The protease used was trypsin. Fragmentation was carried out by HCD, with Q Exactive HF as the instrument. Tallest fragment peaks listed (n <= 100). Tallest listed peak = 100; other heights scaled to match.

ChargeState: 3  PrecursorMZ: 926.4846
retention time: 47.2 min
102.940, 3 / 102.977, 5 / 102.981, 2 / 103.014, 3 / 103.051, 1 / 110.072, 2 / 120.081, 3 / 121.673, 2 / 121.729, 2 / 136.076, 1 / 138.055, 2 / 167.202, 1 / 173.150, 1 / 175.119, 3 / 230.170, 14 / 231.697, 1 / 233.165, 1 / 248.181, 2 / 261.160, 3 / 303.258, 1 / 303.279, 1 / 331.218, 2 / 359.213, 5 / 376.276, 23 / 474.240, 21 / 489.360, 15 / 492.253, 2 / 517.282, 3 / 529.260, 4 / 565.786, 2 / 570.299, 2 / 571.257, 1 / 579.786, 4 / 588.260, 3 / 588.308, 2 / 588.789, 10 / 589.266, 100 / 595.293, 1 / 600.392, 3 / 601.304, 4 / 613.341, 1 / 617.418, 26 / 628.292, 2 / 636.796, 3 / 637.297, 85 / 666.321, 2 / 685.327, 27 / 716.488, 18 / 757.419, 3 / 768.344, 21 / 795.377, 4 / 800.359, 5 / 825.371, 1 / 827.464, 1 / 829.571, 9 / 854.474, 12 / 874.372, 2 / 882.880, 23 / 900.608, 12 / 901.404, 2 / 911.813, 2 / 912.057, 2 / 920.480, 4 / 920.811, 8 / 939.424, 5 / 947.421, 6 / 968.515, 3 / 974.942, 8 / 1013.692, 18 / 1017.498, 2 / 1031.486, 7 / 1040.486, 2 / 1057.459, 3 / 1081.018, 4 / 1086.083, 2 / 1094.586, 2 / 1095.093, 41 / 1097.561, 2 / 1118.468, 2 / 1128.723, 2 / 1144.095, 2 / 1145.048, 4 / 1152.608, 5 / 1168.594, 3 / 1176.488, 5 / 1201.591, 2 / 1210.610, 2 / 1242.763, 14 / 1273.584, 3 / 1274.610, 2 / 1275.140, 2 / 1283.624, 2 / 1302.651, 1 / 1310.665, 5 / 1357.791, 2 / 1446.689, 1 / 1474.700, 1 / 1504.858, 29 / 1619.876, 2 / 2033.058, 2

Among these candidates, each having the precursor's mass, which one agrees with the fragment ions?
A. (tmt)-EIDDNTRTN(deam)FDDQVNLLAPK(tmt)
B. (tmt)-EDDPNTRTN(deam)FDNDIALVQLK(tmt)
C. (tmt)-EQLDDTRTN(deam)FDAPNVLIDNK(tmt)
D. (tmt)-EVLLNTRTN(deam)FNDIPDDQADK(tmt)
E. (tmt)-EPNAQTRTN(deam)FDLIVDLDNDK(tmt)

B

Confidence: very strong
What each peak is:
| m/z | ion |
|---|---|
| 120.08 | F immonium |
| 230.17 | intact tag |
| 331.22 | a_1 |
| 359.21 | b_1 |
| 376.28 | y_1 |
| 474.24 | b_2 |
| 489.36 | y_2 |
| 529.26 | b_7^2+ |
| 570.30 | internal-PNTRT |
| 571.26 | b_3-H2O |
| 579.79 | b_8^2+ |
| 589.27 | b_3 |
| 600.39 | y_3-NH3 |
| 617.42 | y_3 |
| 628.29 | b_9-H2O^2+ |
| 637.30 | b_9^2+ |
| 685.33 | internal-PNTRTN(deam) |
| 716.49 | y_4 |
| 768.34 | b_11^2+ |
| 800.36 | b_5 |
| 825.37 | b_12^2+ |
| 829.57 | y_5 |
| 874.37 | b_13-NH3^2+ |
| 882.88 | b_13^2+ |
| 900.61 | y_6 |
| 901.40 | b_6 |
| 920.48 | parent-H2O^3+ |
| 920.81 | parent-NH3^3+ |
| 939.42 | b_14^2+ |
| 974.94 | b_15^2+ |
| 1013.69 | y_7 |
| 1031.49 | b_16^2+ |
| 1040.49 | b_7-NH3 |
| 1081.02 | b_17^2+ |
| 1086.08 | y_17-H2O^2+ |
| 1095.09 | y_17^2+ |
| 1128.72 | y_8 |
| 1144.10 | y_18-NH3^2+ |
| 1145.05 | b_18^2+ |
| 1152.61 | y_18^2+ |
| 1201.59 | b_19^2+ |
| 1242.76 | y_9 |
| 1273.58 | b_9 |
| 1357.79 | y_10 |
| 1504.86 | y_11 |
| 1619.88 | y_12 |